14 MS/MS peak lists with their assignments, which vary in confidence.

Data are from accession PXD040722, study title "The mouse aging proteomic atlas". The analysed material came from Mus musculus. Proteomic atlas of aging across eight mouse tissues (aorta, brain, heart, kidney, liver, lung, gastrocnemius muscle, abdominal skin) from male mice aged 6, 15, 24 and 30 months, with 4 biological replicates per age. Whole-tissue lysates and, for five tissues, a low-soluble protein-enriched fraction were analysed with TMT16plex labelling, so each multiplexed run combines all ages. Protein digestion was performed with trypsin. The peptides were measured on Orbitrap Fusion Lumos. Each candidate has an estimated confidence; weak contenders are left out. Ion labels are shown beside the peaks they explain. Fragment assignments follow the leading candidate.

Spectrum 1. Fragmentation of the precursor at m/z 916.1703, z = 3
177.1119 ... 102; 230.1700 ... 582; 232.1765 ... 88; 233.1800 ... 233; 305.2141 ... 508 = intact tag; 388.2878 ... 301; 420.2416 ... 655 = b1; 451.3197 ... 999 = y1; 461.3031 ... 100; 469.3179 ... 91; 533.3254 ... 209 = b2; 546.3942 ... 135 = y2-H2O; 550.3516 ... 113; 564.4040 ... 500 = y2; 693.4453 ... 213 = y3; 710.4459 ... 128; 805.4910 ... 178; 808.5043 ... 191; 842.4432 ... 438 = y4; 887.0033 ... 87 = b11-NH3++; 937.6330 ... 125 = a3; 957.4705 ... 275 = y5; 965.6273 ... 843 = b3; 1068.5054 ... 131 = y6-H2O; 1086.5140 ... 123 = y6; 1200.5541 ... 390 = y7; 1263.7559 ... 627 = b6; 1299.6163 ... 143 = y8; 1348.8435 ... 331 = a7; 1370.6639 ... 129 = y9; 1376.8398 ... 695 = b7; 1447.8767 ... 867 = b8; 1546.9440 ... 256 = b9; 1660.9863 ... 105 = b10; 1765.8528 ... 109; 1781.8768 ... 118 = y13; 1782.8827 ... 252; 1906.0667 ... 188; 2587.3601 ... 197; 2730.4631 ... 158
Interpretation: [+304.2071]-DLK[+304.2071]PSNLAVNEDC[+45.9877]ELK[+304.2071]
Estimated confidence: strong
Next best: -
Protein's organism: Mus musculus

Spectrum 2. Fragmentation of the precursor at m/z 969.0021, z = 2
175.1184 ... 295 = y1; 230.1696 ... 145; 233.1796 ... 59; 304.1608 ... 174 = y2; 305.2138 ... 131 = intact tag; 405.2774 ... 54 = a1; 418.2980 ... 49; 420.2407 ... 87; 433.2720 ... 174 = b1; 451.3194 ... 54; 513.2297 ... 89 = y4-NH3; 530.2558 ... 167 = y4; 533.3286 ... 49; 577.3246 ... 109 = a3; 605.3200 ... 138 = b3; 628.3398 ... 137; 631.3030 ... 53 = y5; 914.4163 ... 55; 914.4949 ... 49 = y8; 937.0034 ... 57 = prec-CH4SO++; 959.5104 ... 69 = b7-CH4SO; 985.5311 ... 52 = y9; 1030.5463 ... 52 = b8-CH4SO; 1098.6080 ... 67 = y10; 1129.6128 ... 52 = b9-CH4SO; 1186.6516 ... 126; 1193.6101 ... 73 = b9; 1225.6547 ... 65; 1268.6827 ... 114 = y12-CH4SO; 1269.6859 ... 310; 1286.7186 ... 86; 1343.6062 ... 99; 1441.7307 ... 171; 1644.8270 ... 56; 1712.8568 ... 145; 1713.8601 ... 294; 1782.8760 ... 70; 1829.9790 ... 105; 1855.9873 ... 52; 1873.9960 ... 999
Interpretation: [TMTpro]-QGDM[Oxidation]SLAAVLTPEER
Estimated confidence: very strong
Next best: -
PTMs: a TMTpro tag on the N-terminus and oxidation on M4 | Error: +0.0 ppm | Share of listed intensity explained: 38% | Protein's organism: Mus musculus

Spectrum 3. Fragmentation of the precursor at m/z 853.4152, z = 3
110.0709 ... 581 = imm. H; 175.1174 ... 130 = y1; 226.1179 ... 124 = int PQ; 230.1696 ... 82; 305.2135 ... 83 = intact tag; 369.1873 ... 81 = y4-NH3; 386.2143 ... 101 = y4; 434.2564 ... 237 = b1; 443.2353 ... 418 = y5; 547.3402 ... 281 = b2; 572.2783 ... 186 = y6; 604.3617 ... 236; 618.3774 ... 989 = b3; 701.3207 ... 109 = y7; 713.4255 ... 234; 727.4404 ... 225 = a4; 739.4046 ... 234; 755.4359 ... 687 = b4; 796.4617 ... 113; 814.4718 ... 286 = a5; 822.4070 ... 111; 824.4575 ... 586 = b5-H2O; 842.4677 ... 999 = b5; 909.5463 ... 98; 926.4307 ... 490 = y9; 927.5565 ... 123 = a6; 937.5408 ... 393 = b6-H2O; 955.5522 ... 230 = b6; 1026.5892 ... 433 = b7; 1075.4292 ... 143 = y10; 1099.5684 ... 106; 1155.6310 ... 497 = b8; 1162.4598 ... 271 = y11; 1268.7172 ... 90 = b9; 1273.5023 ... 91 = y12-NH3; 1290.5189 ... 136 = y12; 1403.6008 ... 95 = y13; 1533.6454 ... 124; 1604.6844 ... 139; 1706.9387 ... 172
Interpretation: [+304.2071]-ELAHSLAELQSC[+45.9877]PQEEGPGGR
Estimated confidence: strong
Next best: -
Protein's organism: Mus musculus

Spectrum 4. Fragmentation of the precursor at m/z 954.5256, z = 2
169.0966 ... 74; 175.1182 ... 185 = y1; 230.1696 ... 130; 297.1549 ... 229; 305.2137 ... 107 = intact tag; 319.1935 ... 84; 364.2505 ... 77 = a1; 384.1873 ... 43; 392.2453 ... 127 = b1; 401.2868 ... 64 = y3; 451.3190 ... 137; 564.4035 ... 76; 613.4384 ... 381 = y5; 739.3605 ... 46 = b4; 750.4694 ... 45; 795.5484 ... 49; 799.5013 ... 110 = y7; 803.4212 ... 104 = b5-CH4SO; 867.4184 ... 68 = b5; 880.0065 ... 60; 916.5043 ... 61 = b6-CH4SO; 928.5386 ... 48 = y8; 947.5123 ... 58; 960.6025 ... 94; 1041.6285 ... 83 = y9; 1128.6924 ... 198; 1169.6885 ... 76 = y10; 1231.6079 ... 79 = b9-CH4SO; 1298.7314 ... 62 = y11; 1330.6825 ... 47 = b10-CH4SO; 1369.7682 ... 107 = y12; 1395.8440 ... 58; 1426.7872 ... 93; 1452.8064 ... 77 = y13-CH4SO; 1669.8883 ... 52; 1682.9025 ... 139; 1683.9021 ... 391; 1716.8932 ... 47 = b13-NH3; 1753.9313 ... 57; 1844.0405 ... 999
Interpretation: [TMTpro]-SM[Oxidation]AEQIEADVILLR
Estimated confidence: very strong
Next best: -
PTMs: a TMTpro tag on the N-terminus and oxidation on M2 | Error: +0.4 ppm | Share of listed intensity explained: 39% | Protein's organism: Mus musculus

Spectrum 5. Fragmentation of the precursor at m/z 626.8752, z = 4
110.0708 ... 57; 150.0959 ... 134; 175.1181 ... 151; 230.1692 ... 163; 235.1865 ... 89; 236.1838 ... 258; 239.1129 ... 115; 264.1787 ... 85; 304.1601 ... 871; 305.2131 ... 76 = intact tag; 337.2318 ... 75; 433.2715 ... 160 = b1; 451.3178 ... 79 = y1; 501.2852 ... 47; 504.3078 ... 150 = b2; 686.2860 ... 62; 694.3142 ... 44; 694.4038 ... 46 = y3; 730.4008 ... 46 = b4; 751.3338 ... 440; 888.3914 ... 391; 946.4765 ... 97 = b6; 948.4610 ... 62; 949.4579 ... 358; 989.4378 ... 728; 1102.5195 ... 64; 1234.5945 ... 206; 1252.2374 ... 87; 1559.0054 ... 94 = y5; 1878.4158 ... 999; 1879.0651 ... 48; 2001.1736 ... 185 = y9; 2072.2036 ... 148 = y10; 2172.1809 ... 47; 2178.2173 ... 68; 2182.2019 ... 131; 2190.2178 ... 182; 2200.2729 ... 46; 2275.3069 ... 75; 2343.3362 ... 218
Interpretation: [TMTpro]-QAPETDK[TMTpro]K[TMTpro]NEK[TMTpro]
Estimated confidence: strong
Next best: -
PTMs: a TMTpro tag on the N-terminus, a TMTpro tag on K7, a TMTpro tag on K8 and a TMTpro tag on K11 | Error: -1.4 ppm | Share of listed intensity explained: 15% | Protein's organism: Mus musculus

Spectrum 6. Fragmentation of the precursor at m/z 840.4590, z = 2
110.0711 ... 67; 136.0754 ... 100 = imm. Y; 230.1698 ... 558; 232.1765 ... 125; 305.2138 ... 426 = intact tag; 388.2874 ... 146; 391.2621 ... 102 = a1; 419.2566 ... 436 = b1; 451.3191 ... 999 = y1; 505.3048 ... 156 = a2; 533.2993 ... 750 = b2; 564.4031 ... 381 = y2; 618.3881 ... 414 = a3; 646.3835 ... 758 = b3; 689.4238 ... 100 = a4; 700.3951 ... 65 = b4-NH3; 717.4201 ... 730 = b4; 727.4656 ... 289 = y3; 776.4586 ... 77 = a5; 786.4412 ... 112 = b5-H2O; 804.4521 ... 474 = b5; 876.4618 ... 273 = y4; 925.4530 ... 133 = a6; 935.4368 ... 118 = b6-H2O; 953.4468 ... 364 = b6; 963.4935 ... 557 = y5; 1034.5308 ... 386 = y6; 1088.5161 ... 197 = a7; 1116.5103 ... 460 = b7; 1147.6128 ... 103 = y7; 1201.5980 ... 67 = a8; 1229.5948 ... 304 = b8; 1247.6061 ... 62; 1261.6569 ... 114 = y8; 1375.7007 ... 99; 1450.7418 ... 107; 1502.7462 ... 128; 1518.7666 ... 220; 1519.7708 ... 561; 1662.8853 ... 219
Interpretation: [+304.2071]-NNLASC[+45.9877]YLK[+304.2071]
Estimated confidence: strong
Next best: -

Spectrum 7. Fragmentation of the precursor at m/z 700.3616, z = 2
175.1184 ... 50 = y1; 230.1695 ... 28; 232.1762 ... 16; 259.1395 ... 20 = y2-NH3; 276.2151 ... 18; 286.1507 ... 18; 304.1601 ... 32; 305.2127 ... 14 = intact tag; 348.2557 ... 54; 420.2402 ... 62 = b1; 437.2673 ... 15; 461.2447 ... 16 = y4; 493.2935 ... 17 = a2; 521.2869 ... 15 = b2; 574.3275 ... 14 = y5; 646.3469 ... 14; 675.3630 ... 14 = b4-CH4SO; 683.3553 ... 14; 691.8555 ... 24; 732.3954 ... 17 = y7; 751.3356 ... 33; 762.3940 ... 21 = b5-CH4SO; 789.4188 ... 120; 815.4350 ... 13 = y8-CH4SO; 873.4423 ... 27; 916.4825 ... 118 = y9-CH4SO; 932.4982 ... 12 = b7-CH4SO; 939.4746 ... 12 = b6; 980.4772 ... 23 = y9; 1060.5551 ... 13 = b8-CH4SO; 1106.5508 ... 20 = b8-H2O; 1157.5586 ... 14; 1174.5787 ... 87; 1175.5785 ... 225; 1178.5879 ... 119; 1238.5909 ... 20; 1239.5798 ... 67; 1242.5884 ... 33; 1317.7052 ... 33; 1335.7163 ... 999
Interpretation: [TMTpro]-DTM[Oxidation]ASIGQTR
Estimated confidence: strong
Next best: -
PTMs: a TMTpro tag on the N-terminus and oxidation on M3 | Error: -0.8 ppm | Share of listed intensity explained: 19%

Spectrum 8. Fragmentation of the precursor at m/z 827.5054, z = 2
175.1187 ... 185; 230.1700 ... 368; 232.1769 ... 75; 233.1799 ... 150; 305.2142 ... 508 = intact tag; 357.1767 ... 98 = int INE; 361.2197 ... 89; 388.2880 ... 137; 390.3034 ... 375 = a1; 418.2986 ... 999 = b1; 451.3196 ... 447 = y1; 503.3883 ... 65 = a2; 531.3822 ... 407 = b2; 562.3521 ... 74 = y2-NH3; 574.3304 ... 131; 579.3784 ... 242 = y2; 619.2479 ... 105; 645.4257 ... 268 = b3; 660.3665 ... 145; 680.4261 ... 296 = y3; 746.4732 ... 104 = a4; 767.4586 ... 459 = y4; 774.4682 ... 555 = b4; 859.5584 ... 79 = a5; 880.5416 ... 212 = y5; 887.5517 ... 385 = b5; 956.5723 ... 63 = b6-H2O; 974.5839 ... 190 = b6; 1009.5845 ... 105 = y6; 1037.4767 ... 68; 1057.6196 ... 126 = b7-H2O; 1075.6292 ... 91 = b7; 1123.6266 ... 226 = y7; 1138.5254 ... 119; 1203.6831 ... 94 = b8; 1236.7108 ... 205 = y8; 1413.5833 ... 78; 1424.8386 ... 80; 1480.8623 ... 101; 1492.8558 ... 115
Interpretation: [TMTpro]-LINELSTQK[TMTpro]
Estimated confidence: very strong
Next best: -
PTMs: a TMTpro tag on the N-terminus and a TMTpro tag on K9 | Error: +0.3 ppm | Share of listed intensity explained: 77% | Protein's organism: Mus musculus

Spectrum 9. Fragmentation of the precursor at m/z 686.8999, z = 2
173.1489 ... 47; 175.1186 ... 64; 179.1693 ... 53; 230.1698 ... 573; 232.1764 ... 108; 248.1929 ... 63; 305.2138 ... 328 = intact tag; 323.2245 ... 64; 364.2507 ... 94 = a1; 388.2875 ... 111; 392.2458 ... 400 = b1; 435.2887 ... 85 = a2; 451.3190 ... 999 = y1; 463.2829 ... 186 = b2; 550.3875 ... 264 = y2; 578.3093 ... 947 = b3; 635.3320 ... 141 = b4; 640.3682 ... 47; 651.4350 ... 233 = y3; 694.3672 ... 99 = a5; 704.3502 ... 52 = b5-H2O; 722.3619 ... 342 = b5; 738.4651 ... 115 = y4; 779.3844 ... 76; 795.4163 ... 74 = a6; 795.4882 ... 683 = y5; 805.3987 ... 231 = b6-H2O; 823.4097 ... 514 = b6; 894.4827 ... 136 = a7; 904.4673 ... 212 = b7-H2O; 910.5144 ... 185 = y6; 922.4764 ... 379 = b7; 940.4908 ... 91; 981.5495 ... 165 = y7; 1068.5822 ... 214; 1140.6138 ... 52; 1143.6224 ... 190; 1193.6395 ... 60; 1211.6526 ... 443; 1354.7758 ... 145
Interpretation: [TMTpro]-SADGSTVK[TMTpro]
Estimated confidence: very strong
Next best: -
PTMs: a TMTpro tag on the N-terminus and a TMTpro tag on K8 | Error: -0.2 ppm | Share of listed intensity explained: 74% | Protein's organism: Mus musculus

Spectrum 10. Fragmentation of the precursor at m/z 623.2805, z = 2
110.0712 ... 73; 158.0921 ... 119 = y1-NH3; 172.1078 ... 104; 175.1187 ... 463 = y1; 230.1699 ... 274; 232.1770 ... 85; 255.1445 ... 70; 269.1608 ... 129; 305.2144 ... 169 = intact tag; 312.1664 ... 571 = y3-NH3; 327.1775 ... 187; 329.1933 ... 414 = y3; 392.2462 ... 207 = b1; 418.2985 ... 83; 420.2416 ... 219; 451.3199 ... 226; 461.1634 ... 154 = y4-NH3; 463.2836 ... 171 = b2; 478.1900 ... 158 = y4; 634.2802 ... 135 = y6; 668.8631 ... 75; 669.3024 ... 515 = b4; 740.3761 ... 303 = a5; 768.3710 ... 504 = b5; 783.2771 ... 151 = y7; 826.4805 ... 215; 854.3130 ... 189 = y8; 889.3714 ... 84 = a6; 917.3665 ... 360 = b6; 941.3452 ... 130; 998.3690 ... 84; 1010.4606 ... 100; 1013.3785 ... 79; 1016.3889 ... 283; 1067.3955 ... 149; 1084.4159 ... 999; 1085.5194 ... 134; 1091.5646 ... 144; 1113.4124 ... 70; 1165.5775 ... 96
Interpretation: [+304.2071]-SAC[+45.9877]GVC[+45.9877]PGR
Estimated confidence: strong
Next best: -
Protein's organism: Mus musculus

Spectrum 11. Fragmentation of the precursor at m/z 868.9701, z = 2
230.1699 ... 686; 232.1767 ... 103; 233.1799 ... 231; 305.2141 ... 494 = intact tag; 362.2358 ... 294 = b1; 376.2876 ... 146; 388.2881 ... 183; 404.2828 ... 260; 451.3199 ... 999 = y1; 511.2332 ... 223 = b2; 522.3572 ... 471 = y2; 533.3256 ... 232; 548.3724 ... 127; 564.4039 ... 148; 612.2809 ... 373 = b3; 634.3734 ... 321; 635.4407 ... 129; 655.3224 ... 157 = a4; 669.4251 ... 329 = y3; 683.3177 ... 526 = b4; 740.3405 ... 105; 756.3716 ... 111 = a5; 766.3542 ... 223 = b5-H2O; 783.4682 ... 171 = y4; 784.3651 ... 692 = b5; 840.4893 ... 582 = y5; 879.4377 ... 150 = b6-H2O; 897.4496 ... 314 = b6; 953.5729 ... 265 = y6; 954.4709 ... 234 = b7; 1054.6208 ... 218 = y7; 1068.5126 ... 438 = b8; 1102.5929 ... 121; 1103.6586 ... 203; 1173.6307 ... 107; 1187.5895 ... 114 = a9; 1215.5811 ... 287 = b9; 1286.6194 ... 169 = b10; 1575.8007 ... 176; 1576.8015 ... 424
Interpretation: [+304.2071]-GC[+45.9877]TATLGNFAK[+304.2071]
Estimated confidence: strong
Next best: -

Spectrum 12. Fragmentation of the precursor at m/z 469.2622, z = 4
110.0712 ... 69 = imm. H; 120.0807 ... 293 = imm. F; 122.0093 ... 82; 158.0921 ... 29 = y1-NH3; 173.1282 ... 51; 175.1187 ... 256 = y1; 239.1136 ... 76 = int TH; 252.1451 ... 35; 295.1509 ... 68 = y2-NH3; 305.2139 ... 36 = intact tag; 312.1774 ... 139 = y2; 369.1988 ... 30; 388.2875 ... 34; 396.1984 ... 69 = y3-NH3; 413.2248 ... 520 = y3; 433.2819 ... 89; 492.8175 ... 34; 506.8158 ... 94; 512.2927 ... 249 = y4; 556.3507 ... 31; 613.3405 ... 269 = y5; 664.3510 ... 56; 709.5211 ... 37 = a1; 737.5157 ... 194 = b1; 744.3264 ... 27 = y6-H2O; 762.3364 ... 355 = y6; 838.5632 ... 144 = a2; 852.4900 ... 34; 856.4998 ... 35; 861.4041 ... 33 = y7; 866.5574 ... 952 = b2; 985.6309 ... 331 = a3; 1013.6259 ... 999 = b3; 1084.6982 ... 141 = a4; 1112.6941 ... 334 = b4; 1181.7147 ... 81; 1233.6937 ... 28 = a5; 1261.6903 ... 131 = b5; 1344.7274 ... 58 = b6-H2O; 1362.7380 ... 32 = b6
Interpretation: [+304.2071]-K[+304.2071]EFVC[+45.9877]TVTHR
Estimated confidence: strong
Next best: -
Protein's organism: Mus musculus

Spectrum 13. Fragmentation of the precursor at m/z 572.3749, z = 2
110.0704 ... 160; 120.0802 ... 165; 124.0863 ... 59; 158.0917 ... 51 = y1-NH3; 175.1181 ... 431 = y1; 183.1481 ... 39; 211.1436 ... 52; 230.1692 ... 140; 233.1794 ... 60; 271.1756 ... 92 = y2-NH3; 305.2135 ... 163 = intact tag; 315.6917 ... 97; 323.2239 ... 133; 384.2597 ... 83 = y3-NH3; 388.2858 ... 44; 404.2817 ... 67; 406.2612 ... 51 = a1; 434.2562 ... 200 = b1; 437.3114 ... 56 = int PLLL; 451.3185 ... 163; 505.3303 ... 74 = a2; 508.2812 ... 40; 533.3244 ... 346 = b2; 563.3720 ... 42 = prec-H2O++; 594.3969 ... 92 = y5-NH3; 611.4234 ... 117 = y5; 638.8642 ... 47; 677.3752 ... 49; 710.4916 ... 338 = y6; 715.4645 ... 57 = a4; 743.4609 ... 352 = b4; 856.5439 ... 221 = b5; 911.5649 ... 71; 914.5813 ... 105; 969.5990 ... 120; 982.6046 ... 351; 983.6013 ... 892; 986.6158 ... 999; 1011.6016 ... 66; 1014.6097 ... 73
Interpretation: [TMTpro]-EVPLLLR
Estimated confidence: weak
Next best: [TMTpro]-EVPLLIR - weak
These differ only by I and L, which have the same mass.

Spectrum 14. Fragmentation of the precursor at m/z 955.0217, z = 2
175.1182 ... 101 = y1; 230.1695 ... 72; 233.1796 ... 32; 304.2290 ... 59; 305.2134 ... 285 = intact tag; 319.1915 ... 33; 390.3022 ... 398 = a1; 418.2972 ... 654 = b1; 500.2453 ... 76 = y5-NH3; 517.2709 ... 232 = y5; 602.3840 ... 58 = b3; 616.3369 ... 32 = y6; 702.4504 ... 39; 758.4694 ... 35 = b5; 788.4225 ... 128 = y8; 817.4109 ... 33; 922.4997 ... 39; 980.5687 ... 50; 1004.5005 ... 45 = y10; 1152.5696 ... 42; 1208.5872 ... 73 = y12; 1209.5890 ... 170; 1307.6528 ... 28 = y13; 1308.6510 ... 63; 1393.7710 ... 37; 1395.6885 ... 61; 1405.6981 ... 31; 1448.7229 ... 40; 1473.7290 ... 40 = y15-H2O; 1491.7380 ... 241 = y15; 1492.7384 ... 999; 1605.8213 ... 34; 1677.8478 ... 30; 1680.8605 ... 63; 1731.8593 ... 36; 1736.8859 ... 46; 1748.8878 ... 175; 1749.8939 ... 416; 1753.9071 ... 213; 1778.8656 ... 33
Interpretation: [TMTpro]-LPSVGFSETAVPGSTR
Estimated confidence: very strong
Next best: -
PTMs: a TMTpro tag on the N-terminus | Error: +0.6 ppm | Share of listed intensity explained: 46% | Protein's organism: Mus musculus